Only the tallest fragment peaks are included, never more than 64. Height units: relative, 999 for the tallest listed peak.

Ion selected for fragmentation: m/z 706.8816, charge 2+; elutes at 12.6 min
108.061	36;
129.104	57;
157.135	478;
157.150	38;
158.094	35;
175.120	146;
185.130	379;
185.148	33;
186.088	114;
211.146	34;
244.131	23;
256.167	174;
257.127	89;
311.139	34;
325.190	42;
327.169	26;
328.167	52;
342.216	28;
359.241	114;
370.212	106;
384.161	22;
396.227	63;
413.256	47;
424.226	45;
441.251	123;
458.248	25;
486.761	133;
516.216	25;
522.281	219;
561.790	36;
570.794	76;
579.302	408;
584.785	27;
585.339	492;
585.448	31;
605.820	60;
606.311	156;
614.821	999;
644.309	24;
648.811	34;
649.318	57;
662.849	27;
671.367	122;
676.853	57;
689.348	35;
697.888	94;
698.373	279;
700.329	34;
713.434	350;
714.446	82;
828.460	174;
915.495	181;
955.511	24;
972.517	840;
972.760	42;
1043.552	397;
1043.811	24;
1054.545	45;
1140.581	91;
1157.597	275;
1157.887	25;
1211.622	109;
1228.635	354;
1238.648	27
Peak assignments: y1 +R (175.120), y3 +AI (359.241), y5 +PE (585.339), y6 +K (713.434), y7 +D (828.460), y8 +S (915.495), y8++ (458.248), y9 +G (972.517), y9++ (486.761), y10 +A (1043.552), y10++ (522.281), y11 +N (1157.597), y11++ (579.302), y12 +A (1228.635), y12++ (614.821), y13++ +I (671.367), b2 +AI (185.130), b3 +A (256.167), b4 +N (370.212), b5 +A (441.251), b8 +GSD (700.329), b13 (1238.648), y1-NH3 (158.094), y3-NH3 (342.216), y11-NH3 (1140.581), y11-NH3++ (570.794), y12-H2O++ (605.820), y12-NH3++ (606.311), y13-NH3++ (662.849), b5-NH3 (424.226), a2 (157.135), a5 (413.256), precursor-NH3++ (698.373), AN internal (186.088), DK internal (244.131), ANA internal (257.127)
Peptide matches: {"AIANAGSDKPEAIR": "99%"}
Modifications: none
Chemical formula: C59H101N19O21
Calculated mass: 1411.7419 Da
Precursor error: +4.7 ppm
Intensity explained: 86%
Bond coverage: 11 of 13
Protein: ABC transporter substrate-binding protein (C3Y92_04310, A0A4P6HI77)
Location: 320-333
Observed mass: 1411.749 Da
Order not fixed by the main ion series: P10-E11, A12-I13

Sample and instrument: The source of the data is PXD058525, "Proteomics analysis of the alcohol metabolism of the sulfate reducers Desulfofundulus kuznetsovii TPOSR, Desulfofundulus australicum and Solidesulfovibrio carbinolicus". Experimental condition: material: cells; genotype: wild type; treatment: electron donor: methanol; dose: 20 mM; medium: sulfate basal medium with cobalt and vitamin B12; time: mid-exponential phase. The protease used was trypsin. How were the spectra acquired? On Orbitrap Exploris 480, using HCD.